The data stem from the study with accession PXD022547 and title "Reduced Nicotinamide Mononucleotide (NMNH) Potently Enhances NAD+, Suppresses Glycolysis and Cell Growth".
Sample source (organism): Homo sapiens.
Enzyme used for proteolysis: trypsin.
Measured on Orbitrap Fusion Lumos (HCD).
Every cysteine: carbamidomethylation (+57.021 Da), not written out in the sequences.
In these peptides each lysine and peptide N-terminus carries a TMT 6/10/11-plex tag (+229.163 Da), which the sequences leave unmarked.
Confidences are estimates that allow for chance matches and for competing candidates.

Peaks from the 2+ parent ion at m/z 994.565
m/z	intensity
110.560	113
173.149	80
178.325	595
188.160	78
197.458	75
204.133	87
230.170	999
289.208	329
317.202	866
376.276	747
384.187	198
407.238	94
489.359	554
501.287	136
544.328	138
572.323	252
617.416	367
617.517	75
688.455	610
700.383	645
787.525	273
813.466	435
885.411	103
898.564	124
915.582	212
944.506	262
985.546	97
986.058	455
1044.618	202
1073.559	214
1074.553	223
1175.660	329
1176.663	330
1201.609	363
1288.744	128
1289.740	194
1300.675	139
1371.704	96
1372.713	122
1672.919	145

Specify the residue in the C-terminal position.
It is lysine (K).

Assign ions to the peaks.
230.170 cleaved tag, 317.202 b1+, 376.276 y1+, 700.383 b5+, 688.455 y4+, 489.359 y2+, 986.058 prec-NH3++, 813.466 b6+, 617.416 y3+, 1201.609 b9+, 1176.663 y8+ M+1, 1175.660 y8+, 289.208 a1+, 787.525 y5+, 944.506 b7+, 572.323 b4+, 1073.559 b8+, 915.582 y6+, 1044.618 y7+, 384.187 internal-PSAQ, 1289.740 y9+ M+1, 1300.675 b10+, 544.328 a4+, 501.287 b3+, 1288.744 y9+, 898.564 y6-NH3+, 1372.713 b11+ M+1, 1371.704 b11+

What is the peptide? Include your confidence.
1) SPSAQLMEQVAQLK, probability 0.99

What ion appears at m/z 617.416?
The identity of the m/z 617.416 peak is y3+: the last 3 residues (QLK), charge 1+.